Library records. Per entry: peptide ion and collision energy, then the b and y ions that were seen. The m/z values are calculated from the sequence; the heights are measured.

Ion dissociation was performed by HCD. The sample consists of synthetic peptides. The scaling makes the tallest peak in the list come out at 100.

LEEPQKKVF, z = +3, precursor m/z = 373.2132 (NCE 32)
166.086:61 "y1", 243.134:13 "b2", 265.155:14 "y2", 373.732:100 "y6²⁺", 393.250:20 "y3", 521.345:32 "y4", 649.403:11 "y5", 746.456:38 "y6"

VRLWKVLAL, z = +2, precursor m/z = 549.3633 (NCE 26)
132.102:61 "y1", 203.139:38 "y2", 391.755:22 "b6²⁺", 448.297:82 "b7²⁺", 483.816:100 "b8²⁺", 555.340:62 "b4", 683.435:41 "b5", 782.504:62 "b6", 895.588:41 "b7"

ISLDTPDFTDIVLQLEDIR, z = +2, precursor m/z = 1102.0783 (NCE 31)
175.119:25 "y1", 201.123:45 "b2", 288.203:100 "y2", 314.207:3 "b3", 403.230:17 "y3", 429.234:18 "b4", 530.282:11 "b5", 532.273:15 "y4", 645.357:32 "y5", 773.415:30 "y6"
837.441:5 "y14²⁺", 886.499:60 "y7", 887.965:3 "y15²⁺", 889.430:2 "b8", 985.568:49 "y8", 1098.652:32 "y9", 1105.505:3 "b10", 1213.679:28 "y10", 1218.589:2 "b11", 1314.726:34 "y11"
1461.795:21 "y12", 1576.822:10 "y13", 1673.875:74 "y14", 1774.922:6 "y15", 1889.949:5 "y16"

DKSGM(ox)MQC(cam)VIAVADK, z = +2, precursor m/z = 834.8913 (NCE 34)
147.113:56 "y1", 244.129:43 "b2", 262.140:69 "y2", 331.161:19 "b3", 333.177:100 "y3", 432.245:45 "y4", 503.282:58 "y5", 616.366:20 "y6", 715.435:6 "y7", 875.466:19 "y8"
954.348:11 "b8", 1003.524:11 "y9", 1053.416:22 "b9", 1237.537:12 "b11"

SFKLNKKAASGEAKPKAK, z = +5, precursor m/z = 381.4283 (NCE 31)
147.113:55 "y1", 218.150:24 "y2", 222.152:16 "y4²⁺", 235.108:6 "b2", 321.719:12 "y6²⁺", 346.245:10 "y3", 359.213:4 "b10³⁺", 363.203:2 "b3", 386.240:8 "y7²⁺", 414.751:27 "y8²⁺"
423.763:4 "b7²⁺", 443.298:100 "y4", 458.267:19 "y9²⁺", 476.287:6 "b4", 476.616:5 "y14³⁺", 494.801:7 "b9²⁺", 514.310:16 "y15³⁺", 529.304:11 "y11²⁺", 538.317:6 "b10²⁺", 557.009:8 "y16³⁺"
566.827:4 "b11²⁺", 571.393:5 "y5", 593.351:7 "y12²⁺", 714.420:4 "y14²⁺", 828.494:4 "y8", 915.526:3 "y9"

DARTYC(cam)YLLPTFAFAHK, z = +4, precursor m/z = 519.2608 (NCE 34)
147.113:12 "y1", 187.071:5 "b2", 284.172:17 "y2", 287.161:3 "y5²⁺", 304.145:3 "b5²⁺", 343.172:7 "b3", 355.209:8 "y3", 384.161:9 "b6²⁺", 411.219:4 "y7²⁺", 444.220:13 "b4"
459.745:100 "y8²⁺", 465.692:3 "b7²⁺", 502.277:13 "y4", 516.287:27 "y9²⁺", 522.234:4 "b8²⁺", 573.314:17 "y5", 607.283:40 "b5", 720.383:30 "y6", 767.314:33 "b6", 821.430:21 "y7"
918.483:58 "y8", 930.377:29 "b7", 1031.567:7 "y9", 1043.462:13 "b8", 1156.546:4 "b9"

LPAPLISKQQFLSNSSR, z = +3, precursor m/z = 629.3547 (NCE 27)
175.119:2 "y1", 211.144:31 "b2", 262.151:1 "y2", 282.181:22 "b3", 332.175:1 "y6²⁺", 349.183:2 "y3", 379.234:3 "b4", 405.709:1 "y7²⁺", 463.226:7 "y4", 469.738:1 "y8²⁺"
474.797:1 "b9²⁺", 492.318:4 "b5", 533.767:1 "y9²⁺", 538.827:1 "b10²⁺", 550.258:20 "y5", 597.815:4 "y10²⁺", 605.402:4 "b6", 612.361:1 "b11²⁺", 641.331:15 "y11²⁺", 663.342:12 "y6"
668.903:1 "b12²⁺", 692.434:1 "b7", 697.873:19 "y12²⁺", 712.419:1 "b13²⁺", 754.415:11 "y13²⁺", 802.941:100 "y14²⁺", 810.410:9 "y7", 812.956:1 "b15²⁺", 820.529:1 "b8", 838.460:46 "y15²⁺"
886.986:14 "y16²⁺", 938.469:5 "y8", 948.588:1 "b9", 1066.528:5 "y9", 1076.646:1 "b10", 1194.623:1 "y10", 1281.655:4 "y11", 1394.739:1 "y12"

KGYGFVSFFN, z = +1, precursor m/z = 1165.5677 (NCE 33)
133.061:2 "y1", 186.124:7 "b2", 280.129:20 "y2", 349.187:17 "b3", 406.208:16 "b4", 427.198:4 "y3", 514.230:5 "y4", 553.277:75 "b5", 652.345:100 "b6", 739.377:42 "b7"
886.446:41 "b8", 1033.514:30 "b9"